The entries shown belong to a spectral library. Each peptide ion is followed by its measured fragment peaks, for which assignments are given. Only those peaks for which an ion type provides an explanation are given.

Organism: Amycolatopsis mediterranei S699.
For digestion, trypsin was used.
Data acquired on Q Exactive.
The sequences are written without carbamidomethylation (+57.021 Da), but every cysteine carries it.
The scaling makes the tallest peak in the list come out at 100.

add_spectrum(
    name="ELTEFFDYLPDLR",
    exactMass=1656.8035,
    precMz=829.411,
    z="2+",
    mass_to_charge=np.array([215.139, 231.097, 243.134, 288.201, 326.169, 500.280, 776.424, 891.450, 1038.525, 1185.583]),
    rel=np.array([49, 23, 17, 73, 47, 58, 46, 56, 100, 66]),
    assignment=["a2", "TE internal", "b2", "y2", "b3-H2O", "y4", "y6", "y7", "y8", "y9"]
)
How sure: 99%

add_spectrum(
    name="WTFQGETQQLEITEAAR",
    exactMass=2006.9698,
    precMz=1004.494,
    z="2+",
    mass_to_charge=np.array([159.092, 175.118, 270.122, 276.134, 288.131, 317.192, 446.235, 547.282, 660.364, 789.411, 902.488, 1030.548, 1158.603, 1259.659, 1445.733]),
    rel=np.array([22, 18, 16, 27, 22, 16, 25, 64, 54, 83, 50, 25, 19, 84, 100]),
    assignment=["imm W", "y1", "b2-H2O", "FQ internal", "b2", "y3", "y4", "y5", "y6", "y7", "y8", "y9", "y10", "y11", "y13"]
)
How sure: 99%